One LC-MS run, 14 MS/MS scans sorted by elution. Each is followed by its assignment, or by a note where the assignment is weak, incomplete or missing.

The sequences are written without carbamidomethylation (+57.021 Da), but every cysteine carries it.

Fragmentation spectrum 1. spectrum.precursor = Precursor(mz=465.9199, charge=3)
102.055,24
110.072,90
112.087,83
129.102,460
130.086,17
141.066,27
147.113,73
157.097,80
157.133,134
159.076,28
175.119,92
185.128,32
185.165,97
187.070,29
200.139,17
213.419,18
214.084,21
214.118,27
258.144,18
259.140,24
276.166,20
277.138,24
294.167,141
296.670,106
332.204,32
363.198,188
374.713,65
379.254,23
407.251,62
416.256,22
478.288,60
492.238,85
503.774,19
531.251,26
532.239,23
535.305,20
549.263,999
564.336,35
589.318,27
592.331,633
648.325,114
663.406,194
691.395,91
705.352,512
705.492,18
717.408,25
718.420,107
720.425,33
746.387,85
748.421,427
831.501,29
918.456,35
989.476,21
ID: RHIAGGVGVGESTR (0.99)
Chemical formula: C57H98N22O19
Peak labels: 549.263 y5 | 592.331 b6 | 705.352 y7 | 129.102 int GV-CO | 748.421 b8 | 663.406 a7 | 363.198 y3 | 294.167 b2 | 157.133 int IA-CO | 648.325 y6 | 296.670 b6^2 | 175.119 y1 | 691.395 b7 | 110.072 imm. H | 492.238 y4 | 112.087 imm. R-NH3 | 157.097 int GV | 374.713 b8^2 | 407.251 b3 | 478.288 b4 | 564.336 a6 | 918.456 y10 | 720.425 a8 | 185.128 int IA | 187.070 int GE | 159.076 int GE-CO | 214.118 int GGV | 531.251 y5-H2O | 102.055 imm. E | 259.140 y2-NH3 | 277.138 b2-NH3 | 532.239 y5-NH3 | 379.254 a3 | 276.166 y2 | 535.305 b5

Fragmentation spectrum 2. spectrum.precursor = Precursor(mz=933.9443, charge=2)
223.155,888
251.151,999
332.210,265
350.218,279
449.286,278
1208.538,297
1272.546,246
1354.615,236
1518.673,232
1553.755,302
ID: HLVVFPM[Oxidation]YTQNGSSDR (0.60)
Peak labels: 251.151 b2 | 223.155 a2 | 350.218 b3 | 449.286 b4 | 332.210 b3-H2O

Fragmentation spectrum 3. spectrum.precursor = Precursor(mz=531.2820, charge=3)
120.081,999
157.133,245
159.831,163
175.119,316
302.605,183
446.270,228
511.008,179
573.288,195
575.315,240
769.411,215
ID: KVEESPVFTELSAR (0.90)
Chemical formula: C70H114N18O24
Peak labels: 120.081 imm. F | 175.119 y1 | 575.315 y5 | 446.270 y4 | 769.411 b7 | 573.288 b5

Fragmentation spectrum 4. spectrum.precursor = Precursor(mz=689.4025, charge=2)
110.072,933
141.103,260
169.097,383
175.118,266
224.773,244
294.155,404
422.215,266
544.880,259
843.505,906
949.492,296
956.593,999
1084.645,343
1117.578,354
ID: VGHQILQSLNLR (0.90)
Chemical formula: C60H104N20O17
Peak labels: 956.593 y8 | 110.072 imm. H | 843.505 y7 | 294.155 b3 | 1084.645 y9 | 175.118 y1 | 422.215 b4

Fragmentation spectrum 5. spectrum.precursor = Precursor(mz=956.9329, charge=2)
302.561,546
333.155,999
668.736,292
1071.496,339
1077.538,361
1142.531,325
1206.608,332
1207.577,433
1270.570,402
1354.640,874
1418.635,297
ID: FGQYFEAYM[Oxidation]GAESIQR (0.60)
Peak labels: 333.155 b3 | 1270.570 y11 | 1077.538 y10-CH4SO

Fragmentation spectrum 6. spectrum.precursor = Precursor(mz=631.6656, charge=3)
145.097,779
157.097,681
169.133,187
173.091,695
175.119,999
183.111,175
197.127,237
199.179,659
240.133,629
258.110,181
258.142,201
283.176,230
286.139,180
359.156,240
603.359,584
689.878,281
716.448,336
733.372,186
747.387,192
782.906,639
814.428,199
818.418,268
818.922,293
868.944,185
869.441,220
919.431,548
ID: GVTAADVIATYSEGNLRR (0.90)
Chemical formula: C80H133N25O28
Peak labels: 175.119 y1 | 145.097 int TA-CO | 173.091 int TA | 157.097 b2 | 782.906 y14^2 | 240.133 b3-H2O | 818.922 y15^2 M+1 | 689.878 y12^2 | 818.418 y15^2 | 359.156 int TAAD | 869.441 y16^2 M+1 | 258.142 b3 | 814.428 y7-NH3 | 747.387 y13^2 | 868.944 y16^2 | 258.110 int AAD | 286.139 int ADV
Probably mixed in: HGLVPVICVGETAGDLEK, 3+, precursor 632.00. Ions: 603.359 b6 | 716.448 b7 | 733.372 y7 | 919.431 y9

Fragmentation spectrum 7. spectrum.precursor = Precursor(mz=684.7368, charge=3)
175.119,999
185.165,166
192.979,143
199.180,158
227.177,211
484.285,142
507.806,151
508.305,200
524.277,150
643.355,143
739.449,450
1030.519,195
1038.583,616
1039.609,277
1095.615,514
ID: VIRDGVVLADGLAIESLRR (0.90)
Chemical formula: C89H158N28O27
Peak labels: 175.119 y1 | 1038.583 b10 | 1095.615 b11 | 739.449 b7 | 185.165 a2 | 507.806 y9^2 | 524.277 b5-NH3 | 643.355 y5-NH3 | 484.285 b4

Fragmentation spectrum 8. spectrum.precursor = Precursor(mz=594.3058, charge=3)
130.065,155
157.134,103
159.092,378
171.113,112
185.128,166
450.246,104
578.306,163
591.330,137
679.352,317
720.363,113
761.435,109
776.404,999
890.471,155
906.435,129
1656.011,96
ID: KYDIEAWVPTQGAFR (0.90)
Chemical formula: C83H121N21O23
Peak labels: 776.404 y7 | 159.092 imm. W | 679.352 y6 | 578.306 y5 | 906.435 b7 | 720.363 b6 | 450.246 y4

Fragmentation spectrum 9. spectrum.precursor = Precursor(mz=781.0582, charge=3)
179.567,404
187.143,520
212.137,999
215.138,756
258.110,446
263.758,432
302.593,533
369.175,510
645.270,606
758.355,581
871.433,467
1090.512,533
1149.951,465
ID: GDLTLEQLDEKLDLLSM[Oxidation]THPG (0.60)
Peak labels: 645.270 y6 | 758.355 y7 | 369.175 b4-H2O | 871.433 y8

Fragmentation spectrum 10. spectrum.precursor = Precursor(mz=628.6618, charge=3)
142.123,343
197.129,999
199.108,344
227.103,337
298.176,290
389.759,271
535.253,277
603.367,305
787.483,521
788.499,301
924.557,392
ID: LTTPEASEMHALLALMR (0.60)
Peak labels: 197.129 b2-H2O | 787.483 y7 | 924.557 y8 | 199.108 int TP | 227.103 int PE | 603.367 y5 | 298.176 b3-H2O

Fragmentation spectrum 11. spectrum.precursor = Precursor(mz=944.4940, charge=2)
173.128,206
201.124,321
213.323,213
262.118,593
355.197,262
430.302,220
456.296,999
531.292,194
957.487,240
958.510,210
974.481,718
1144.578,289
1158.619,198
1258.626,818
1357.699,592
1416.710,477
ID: GVFNLVNGLGEDAGDALVK (0.90)
Chemical formula: C83H134N22O28
Peak labels: 1258.626 y13 | 974.481 y10 | 262.118 int FN | 1357.699 y14 | 1144.578 y12 | 430.302 y4 | 531.292 b5

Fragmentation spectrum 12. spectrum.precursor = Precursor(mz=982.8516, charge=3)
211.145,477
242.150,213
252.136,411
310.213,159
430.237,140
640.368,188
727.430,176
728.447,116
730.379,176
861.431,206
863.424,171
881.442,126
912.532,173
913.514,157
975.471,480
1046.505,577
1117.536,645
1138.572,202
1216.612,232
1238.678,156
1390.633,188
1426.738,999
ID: LQVDLAPQDGTPATLPLVAANMNSVTGPR (0.90)
Chemical formula: C127H212N36O42S
Peak labels: 1426.738 y14 | 1117.536 y11 | 1046.505 y10 | 975.471 y9 | 211.145 int LP | 1216.612 y12 | 242.150 b2 | 861.431 y8 | 1138.572 b11 | 640.368 b6 | 730.379 y7 | 310.213 int PLV | 430.237 y4

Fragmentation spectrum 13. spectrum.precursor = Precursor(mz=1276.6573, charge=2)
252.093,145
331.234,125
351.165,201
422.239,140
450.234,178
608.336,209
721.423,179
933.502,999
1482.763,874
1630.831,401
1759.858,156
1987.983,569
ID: VNGPVVDIEFPHDSIPDIYNALK (0.60)
Peak labels: 933.502 y8 | 1482.763 y13 | 608.336 y5 | 351.165 b4-NH3 | 721.423 y6 | 450.234 b5-NH3 | 331.234 y3

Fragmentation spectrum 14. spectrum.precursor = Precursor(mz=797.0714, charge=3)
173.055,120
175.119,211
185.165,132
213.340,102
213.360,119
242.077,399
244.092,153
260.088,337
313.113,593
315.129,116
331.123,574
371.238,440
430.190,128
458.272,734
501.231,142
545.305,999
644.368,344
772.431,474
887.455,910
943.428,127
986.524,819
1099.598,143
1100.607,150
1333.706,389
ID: DGSAVADGAQALSFLVDQVSSPVR (0.99)
Chemical formula: C102H165N29O37
Peak labels: 545.305 y5 | 887.455 y8 | 986.524 y9 | 458.272 y4 | 313.113 b4-H2O | 331.123 b4 | 772.431 y7 | 371.238 y3 | 242.077 b3-H2O | 1333.706 y12 | 644.368 y6 | 260.088 b3 | 175.119 y1 | 244.092 int DQ | 1100.607 y10 M+1 | 1099.598 y10 | 501.231 b6 | 430.190 b5 | 173.055 b2 | 315.129 int ADGA

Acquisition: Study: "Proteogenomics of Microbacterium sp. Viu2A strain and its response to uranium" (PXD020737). Organism of origin: Microbacterium sp. Experimental condition: strain: Viu2A. Proteins were proteolysed with trypsin. Instrument for these spectra: Q Exactive HF.